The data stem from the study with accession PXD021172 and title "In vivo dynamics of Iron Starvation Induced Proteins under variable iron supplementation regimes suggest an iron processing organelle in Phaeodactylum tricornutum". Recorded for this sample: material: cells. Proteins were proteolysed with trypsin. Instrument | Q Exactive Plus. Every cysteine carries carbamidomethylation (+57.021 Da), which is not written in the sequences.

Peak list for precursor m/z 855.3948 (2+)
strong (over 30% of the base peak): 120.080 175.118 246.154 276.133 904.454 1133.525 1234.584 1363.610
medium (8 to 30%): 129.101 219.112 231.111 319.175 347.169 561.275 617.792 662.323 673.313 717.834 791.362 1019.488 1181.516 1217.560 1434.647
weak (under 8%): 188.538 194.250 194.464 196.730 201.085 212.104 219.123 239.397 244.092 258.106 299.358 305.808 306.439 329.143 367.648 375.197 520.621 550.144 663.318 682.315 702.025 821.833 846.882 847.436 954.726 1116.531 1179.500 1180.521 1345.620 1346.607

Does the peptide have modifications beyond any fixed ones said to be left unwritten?
No modifications to list.

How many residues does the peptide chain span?
Residue count: 16.

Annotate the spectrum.
| m/z | ion |
|---|---|
| 120.080 | imm F |
| 175.118 | y1 |
| 201.085 | AE internal |
| 219.112 | AF internal |
| 246.154 | y2 |
| 276.133 | b3 |
| 319.175 | a4 |
| 347.169 | b4 |
| 375.197 | y3 |
| 561.275 | y4 |
| 617.792 | y11^2+ |
| 662.323 | y5 |
| 673.313 | y12-18^2+ |
| 682.315 | y12^2+ |
| 717.834 | y13^2+ |
| 791.362 | y14^2+ |
| 846.882 | precursor-17^2+ |
| 847.436 | y7 |
| 904.454 | y8 |
| 1019.488 | y9 |
| 1133.525 | y10 |
| 1217.560 | y11-17 |
| 1234.584 | y11 |
| 1345.620 | y12-18 |
| 1363.610 | y12 |
| 1434.647 | y13 |

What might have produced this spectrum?
GAFAETNDGGKTWEAR
Conf.: 99%

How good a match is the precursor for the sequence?
The calculated m/z is 855.3975, so the error is -3.2 ppm.

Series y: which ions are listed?
y1, y2, y3, y4, y5, y7, y8, y9, y10, y11, y12, y13 and y14.

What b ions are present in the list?
b3 and b4.